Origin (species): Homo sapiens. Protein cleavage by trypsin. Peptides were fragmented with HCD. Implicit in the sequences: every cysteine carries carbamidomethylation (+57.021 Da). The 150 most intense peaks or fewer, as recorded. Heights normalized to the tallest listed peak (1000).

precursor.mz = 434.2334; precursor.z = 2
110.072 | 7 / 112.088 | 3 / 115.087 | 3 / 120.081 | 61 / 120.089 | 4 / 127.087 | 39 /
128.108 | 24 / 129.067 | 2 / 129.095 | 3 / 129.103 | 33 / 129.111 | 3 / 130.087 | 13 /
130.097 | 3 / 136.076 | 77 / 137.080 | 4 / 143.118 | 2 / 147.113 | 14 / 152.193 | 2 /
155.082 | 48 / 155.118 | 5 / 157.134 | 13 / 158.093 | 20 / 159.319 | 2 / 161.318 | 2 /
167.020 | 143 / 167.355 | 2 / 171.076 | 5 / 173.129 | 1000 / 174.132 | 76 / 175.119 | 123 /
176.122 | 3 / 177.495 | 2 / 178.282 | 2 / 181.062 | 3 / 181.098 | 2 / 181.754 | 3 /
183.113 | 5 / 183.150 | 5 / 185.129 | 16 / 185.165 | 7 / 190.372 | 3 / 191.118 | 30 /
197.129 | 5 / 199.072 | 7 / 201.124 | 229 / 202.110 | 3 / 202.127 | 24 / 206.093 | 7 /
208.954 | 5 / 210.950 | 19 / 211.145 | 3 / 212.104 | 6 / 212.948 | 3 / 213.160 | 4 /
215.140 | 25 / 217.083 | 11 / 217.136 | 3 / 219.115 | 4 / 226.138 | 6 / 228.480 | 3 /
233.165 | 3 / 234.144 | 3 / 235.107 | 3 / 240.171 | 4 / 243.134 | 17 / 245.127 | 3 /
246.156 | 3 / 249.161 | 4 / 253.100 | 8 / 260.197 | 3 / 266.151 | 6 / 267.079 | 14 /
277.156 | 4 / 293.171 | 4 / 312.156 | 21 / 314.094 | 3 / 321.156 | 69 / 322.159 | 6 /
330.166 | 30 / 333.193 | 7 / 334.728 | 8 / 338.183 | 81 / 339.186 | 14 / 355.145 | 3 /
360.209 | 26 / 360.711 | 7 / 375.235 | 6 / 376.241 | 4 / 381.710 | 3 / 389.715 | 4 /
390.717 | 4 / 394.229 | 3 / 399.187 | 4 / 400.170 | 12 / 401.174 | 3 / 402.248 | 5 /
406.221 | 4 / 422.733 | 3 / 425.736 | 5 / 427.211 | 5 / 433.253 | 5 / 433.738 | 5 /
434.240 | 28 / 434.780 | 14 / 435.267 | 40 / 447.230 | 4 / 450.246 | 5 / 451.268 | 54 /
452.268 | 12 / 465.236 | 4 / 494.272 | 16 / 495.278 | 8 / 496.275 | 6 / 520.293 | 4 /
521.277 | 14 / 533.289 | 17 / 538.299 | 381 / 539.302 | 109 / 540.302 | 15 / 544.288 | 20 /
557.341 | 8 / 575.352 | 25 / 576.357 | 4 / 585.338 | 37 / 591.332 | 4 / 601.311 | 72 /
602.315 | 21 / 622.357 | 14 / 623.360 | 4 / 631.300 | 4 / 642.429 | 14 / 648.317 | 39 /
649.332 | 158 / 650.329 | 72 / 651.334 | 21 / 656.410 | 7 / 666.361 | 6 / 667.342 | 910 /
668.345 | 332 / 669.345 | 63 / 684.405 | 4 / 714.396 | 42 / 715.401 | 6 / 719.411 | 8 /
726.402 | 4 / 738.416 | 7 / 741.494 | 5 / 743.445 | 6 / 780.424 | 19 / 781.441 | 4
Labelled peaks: imm R-NH3 112.088; imm Y 136.076; imm Y iso1 137.080; y_1-NH3 158.093; a_2 173.129; a_2 iso1 174.132; y_1 175.119; y_1 iso1 176.122; b_2-H2O 183.113; internal Q(+0.98)S-H2O 199.072; b_2 201.124; b_2 iso1 202.127; internal LQ(+0.98)-CO 215.140; internal Q(+0.98)S 217.083; internal LQ(+0.98) 243.134; internal LY-CO 249.161; internal LY 277.156; b_3-H2O 312.156; y_2-NH3 321.156; y_2-NH3 iso1 322.159; b_3 330.166; y_2 338.183; y_2 iso1 339.186; y_6-H2O^2 381.710; b_4-H2O 399.187; b_4-NH3 400.170; b_4-NH3 iso1 401.174; y_3-H2O 433.253; y_3 451.268; y_3 iso1 452.268; y_4-H2O 520.293; y_4-NH3 521.277; y_4 538.299; y_4 iso1 539.302; y_4 iso2 540.302; y_5-H2O 649.332; y_5-H2O iso1 650.329; y_5-H2O iso2 651.334; y_5 667.342; y_5 iso1 668.345; y_5 iso2 669.345; y_6 780.424
ID: SLQ(+0.98)SLYR
Match probability: 99%
Formula: C38H62N10O13 | Monoisotopic mass: 866.4498 Da | Precursor mass error: +2.8 ppm | Share of listed intensity explained: 77% | Neutral mass: 866.452 Da